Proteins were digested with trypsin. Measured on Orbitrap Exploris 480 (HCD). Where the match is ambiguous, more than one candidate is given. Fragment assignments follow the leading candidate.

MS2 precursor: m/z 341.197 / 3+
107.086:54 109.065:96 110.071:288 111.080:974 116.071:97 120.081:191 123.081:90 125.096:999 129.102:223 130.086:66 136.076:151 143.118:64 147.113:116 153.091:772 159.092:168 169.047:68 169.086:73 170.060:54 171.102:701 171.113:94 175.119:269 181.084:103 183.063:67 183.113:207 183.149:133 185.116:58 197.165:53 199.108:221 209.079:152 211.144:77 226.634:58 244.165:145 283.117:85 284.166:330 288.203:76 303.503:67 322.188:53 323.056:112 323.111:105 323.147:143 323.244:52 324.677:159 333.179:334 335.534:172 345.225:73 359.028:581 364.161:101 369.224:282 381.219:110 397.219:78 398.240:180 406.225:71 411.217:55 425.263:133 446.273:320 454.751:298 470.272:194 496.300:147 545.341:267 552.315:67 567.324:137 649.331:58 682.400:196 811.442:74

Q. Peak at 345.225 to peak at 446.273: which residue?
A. A gap of 101.048 fits threonine (T), residue mass 101.048.

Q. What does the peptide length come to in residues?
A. Number of residues: 9.

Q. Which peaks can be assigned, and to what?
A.
175.119	y1 +R
345.225	y3 +VA
446.273	y4 +T
545.341	y5 +V
682.400	y6 +H
811.442	y7 +E
406.225	y7^2+
454.751	y8^2+ +P
303.503	y8^3+
211.144	b2 +LP
397.219	y7-H2O^2+
183.149	a2
110.071	imm H

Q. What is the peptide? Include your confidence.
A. {"LPEHVTVAR": "almost certain"}